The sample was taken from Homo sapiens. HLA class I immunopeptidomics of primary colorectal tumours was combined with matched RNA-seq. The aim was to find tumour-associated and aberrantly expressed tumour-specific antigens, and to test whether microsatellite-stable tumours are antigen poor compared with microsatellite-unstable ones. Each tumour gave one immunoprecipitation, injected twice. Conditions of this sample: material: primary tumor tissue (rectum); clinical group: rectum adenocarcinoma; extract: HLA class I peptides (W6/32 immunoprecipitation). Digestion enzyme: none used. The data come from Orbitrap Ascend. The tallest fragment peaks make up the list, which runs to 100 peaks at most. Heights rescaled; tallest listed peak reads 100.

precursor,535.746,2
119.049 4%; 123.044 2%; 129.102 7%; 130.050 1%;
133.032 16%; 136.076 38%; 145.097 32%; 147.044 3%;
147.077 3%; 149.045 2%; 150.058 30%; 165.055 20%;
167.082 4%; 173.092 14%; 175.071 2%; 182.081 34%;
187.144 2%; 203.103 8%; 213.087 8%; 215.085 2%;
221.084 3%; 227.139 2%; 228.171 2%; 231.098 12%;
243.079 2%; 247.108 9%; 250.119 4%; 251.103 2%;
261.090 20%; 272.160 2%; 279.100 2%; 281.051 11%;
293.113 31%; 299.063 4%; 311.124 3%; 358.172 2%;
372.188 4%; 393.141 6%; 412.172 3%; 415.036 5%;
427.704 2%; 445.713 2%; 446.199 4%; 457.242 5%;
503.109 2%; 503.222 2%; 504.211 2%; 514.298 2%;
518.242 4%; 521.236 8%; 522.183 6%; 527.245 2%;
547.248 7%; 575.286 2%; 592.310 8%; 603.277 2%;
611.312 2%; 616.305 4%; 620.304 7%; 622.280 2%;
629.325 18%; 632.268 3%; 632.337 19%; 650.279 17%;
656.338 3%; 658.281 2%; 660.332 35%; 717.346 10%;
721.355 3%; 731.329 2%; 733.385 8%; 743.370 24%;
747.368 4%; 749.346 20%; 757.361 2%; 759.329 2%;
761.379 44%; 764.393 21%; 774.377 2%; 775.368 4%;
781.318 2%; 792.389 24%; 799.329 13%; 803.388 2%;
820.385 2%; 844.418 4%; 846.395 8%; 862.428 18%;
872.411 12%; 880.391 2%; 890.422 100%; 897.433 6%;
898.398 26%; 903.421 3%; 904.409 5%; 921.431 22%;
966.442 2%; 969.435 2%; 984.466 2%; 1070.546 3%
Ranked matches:
- TAVKNDYEM [99%]
Modifications: none
Chemical formula: C45H71N11O17S
Calculated monoisotopic mass: 1069.4750 Da
Intensity explained: 34%
Bonds covered: 7 of 8
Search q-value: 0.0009
Protein match: Replication protein A 70 kDa DNA-binding subunit (RPA1, P27694)
Measured neutral mass: 1069.477 Da
Residues the ladder does not order: K4-N5
Fragment assignments:
Y immonium	136.076
a2	145.097
y1	150.058
b2	173.092
y2-H2O	261.090
b3	272.160
y2	279.100
int. KND	358.172
int. NDY	393.141
int. VKND	457.242
b5	514.298
int. KNDY	521.236
int. NDYE	522.183
b6-H2O	611.312
b6	629.325
a7	764.393
b7-H2O	774.377
b7-NH3	775.368
y6-H2O	781.318
b7	792.389
y6	799.329
y7-H2O	880.391
y7	898.398
b8-H2O	903.421
b8-NH3	904.409
b8	921.431
y8	969.435
Apparently also in the isolation window: SSDRTITEY [z=2] - b2 175.071, y1 182.081, y2 311.124, y3 412.172, b4 446.199, b5 547.248, b6 660.332, b7 761.379, b8 890.422, y7 897.433, y8 984.466